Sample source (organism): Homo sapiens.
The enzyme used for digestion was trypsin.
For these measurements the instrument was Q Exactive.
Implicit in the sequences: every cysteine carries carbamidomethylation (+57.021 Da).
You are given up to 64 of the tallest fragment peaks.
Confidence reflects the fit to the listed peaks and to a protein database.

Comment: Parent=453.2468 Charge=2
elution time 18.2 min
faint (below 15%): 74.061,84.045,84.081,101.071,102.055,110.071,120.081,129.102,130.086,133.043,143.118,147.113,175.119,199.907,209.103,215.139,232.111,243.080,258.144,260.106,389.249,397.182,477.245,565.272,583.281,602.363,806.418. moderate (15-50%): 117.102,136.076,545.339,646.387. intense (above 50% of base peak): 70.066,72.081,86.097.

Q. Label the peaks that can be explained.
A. 72.081: immonium V, 74.061: immonium T, 86.097: immonium L/I, 133.043: immonium C(cam), 175.119: y(1), 215.139: internal LT, 232.111: a(2), 258.144: internal TGV, 260.106: b(2), 389.249: y(3), 545.339: y(5), 646.387: y(6), 806.418: y(7)

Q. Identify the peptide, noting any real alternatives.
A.
  VCTGVLTR - 99%

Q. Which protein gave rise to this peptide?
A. Azurocidin (AZU1, P20160), residues 185 to 192.

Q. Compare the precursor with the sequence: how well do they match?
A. Expected m/z 453.2473; deviation -1.1 ppm.

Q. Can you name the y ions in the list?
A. y1, y3, y5, y6 and y7.

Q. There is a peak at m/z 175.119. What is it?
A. It is y(1) at m/z 175.119: the last residue (R), charge 1+.